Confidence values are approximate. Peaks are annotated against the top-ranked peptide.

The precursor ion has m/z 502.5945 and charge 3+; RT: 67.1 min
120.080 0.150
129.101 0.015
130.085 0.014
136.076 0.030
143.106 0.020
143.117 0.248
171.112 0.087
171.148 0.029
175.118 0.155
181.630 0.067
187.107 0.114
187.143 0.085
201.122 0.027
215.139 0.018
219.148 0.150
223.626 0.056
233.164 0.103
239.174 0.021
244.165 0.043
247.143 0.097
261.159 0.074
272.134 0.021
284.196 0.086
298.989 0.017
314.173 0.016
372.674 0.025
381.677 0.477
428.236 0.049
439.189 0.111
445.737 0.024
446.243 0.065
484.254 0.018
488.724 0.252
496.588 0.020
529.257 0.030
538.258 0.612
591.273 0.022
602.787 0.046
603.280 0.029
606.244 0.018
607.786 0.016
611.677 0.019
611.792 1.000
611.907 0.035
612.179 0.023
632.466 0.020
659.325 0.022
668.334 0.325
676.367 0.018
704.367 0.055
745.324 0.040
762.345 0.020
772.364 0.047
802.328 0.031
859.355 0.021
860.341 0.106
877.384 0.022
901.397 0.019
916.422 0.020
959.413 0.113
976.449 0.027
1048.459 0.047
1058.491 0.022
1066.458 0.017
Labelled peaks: 175.118 is y1+ +R, 446.243 is y3+ +RD, 223.626 is y3++, 762.345 is y6+ +SND, 381.677 is y6++, 439.189 is y7++ +D, 976.449 is y8+ +V, 488.724 is y8++, 538.258 is y9++ +V, 611.792 is y10++ +F, 668.334 is y11++ +I, 171.112 is b2+ +GL, 284.196 is b3+ +I, 272.134 is y2-H2O+, 428.236 is y3-H2O+, 745.324 is y6-NH3+, 372.674 is y6-H2O++, 859.355 is y7-H2O+, 860.341 is y7-NH3+, 959.413 is y8-NH3+, 1058.491 is y9-NH3+, 529.257 is y9-H2O++, 602.787 is y10-H2O++, 603.280 is y10-NH3++, 659.325 is y11-H2O++, 143.117 is a2+, 496.588 is precursor-H2O+++, 219.148 is int FV-CO, 233.164 is int IF-CO, 247.143 is int FV, 261.159 is int IF, 314.173 is int VVD, 120.080 is imm F
Possible sequences:
* GLIFVVDSNDRDR (confidence 0.99)
Modifications: none
Elemental formula: C64H104N20O22
Calculated monoisotopic mass: 1504.7634 Da
Cleavages seen: 8 of 12
Observed mass: 1504.762 Da
Cleavage: one end was not made by the enzyme

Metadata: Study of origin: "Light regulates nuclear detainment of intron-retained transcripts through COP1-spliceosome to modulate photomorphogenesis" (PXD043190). The biological source of the sample is Arabidopsis thaliana. Conditions of this sample: genotype: DCS2 overexpression (YFP tag); treatment: immunoprecipitation bait DCS2 (YFP tag). Protein cleavage by trypsin. Precursors were fragmented using HCD; instrument: Orbitrap Fusion.